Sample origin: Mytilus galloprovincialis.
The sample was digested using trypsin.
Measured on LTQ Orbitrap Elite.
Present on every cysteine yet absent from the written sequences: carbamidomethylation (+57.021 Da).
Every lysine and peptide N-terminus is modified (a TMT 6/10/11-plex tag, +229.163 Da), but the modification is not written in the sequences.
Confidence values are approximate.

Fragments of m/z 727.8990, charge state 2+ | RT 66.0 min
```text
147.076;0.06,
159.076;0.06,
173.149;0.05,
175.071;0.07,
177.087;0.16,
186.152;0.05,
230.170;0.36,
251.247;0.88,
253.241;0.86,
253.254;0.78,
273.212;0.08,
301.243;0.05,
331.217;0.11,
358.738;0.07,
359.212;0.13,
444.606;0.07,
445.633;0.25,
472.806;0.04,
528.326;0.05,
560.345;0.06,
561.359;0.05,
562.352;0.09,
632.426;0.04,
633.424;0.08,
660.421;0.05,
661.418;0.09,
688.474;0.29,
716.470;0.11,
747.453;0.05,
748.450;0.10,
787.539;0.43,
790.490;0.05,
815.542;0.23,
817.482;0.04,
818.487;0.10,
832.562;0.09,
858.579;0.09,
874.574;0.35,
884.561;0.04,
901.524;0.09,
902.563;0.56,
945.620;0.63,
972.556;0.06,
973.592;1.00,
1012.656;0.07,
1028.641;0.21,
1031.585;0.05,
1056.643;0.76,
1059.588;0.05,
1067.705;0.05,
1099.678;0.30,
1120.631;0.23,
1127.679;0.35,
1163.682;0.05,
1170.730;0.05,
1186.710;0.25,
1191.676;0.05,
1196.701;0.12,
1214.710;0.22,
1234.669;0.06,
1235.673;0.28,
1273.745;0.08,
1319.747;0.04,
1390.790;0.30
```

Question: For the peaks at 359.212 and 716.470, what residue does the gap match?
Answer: Between the peaks lies a gap of 357.258, matching lysine (K) with a TMT 6/10/11-plex tag, for which the residue mass is 357.258.

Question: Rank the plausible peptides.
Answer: EKVSAM(ox)ASSA
Probability correct: 0.99
Other candidates: none found

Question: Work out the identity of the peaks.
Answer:
159.076 y2-H2O
177.087 y2
230.170 whole tag
331.217 a1
359.212 b1
688.474 a2
716.470 b2
787.539 a3
815.542 b3
874.574 a4
884.561 b4-H2O
902.563 b4
973.592 b5
1056.643 b6-CH4SO
1120.631 b6
1127.679 b7-CH4SO
1163.682 a7
1191.676 b7
1214.710 b8-CH4SO